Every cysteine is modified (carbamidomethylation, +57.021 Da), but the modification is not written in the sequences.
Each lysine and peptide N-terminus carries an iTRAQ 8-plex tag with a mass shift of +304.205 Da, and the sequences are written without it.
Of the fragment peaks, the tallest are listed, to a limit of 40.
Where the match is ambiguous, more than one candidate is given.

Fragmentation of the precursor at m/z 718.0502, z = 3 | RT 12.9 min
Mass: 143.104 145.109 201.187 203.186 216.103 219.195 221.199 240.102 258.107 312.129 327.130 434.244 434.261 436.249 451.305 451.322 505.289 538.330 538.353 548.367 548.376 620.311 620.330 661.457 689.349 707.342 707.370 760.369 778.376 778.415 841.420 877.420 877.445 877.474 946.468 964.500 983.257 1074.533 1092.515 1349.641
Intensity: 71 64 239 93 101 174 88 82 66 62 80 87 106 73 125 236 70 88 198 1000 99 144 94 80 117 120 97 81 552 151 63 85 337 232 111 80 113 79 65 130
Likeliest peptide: EADSAVSQQEAALPK
Probability correct: 0.99
Modifications: only the fixed ones | Calculated mass: 2151.1633 Da | Precursor error: -16.0 ppm | Intensity explained: 56% | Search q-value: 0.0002
Explained peaks: internal QE (258.107); b1+ (434.261); y1+ (451.322); b2+ (505.289); y2+ (548.367); b3+ (620.311); y3+ (661.457); b4-H2O+ (689.349); b4+ (707.342); b5-H2O+ (760.369); b5+ (778.376); b6+ (877.445); b7-H2O+ (946.468); b7+ (964.500); b8-H2O+ (1074.533); b10+ (1349.641)

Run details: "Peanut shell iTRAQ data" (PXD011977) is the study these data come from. The origin of the sample is Arachis hypogaea. The sample: run type: fraction series; material: shell; extract: high-pH reversed-phase peptide fraction; itraq channels: mixed treatment conditions. Protein digestion was performed with trypsin. The data come from TripleTOF 5600.